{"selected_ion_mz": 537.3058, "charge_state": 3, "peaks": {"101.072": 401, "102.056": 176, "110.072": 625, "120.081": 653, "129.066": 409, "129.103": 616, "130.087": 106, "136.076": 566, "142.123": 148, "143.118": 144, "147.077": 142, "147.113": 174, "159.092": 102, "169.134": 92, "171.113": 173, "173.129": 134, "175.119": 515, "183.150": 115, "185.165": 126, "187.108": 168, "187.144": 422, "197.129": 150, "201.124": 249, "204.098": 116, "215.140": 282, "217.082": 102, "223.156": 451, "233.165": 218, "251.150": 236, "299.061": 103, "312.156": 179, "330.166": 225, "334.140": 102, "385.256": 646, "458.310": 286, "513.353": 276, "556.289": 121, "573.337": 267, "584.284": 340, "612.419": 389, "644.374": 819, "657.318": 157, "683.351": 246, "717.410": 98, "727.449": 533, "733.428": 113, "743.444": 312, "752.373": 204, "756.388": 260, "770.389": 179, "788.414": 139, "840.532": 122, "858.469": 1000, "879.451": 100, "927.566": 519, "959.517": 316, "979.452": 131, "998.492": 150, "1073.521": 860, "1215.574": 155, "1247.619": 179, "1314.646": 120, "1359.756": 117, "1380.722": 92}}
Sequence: HIEGFVSIDVKPLR
Estimated confidence: 99%
Could also be: none found
PTMs: none; Elemental formula: C74H120N20O20; Precursor error: -2.0 ppm; Matched intensity: 37%; Cleavages seen: 9 of 13; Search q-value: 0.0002; Source protein: Dynein heavy chain, putative (Tb11.02.0760, Q386I6); Residues: 1096-1109
Fragment annotation:
| m/z | ion |
|---|---|
| 175.119 | y1 +R |
| 385.256 | y3 +PL |
| 513.353 | y4 +K |
| 612.419 | y5 +V |
| 727.449 | y6 +D |
| 840.532 | y7 +I |
| 927.566 | y8 +S |
| 1359.756 | y12 |
| 251.150 | b2 +HI |
| 584.284 | b5 +EGF |
| 683.351 | b6 +V |
| 770.389 | b7 +S |
| 998.492 | b9 +ID |
| 752.373 | b7-H2O |
| 223.156 | a2 |
| 556.289 | a5 |
| 334.140 | internal EGF |
| 102.056 | E immonium |
| 110.072 | H immonium |
| 120.081 | F immonium |

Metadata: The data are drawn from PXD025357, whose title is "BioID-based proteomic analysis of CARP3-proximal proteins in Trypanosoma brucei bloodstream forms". Source organism: Trypanosoma brucei. Enzyme used for proteolysis: trypsin. The measurements were made on Q Exactive. The software merged each recognised isotope cluster into one peak at charge 1.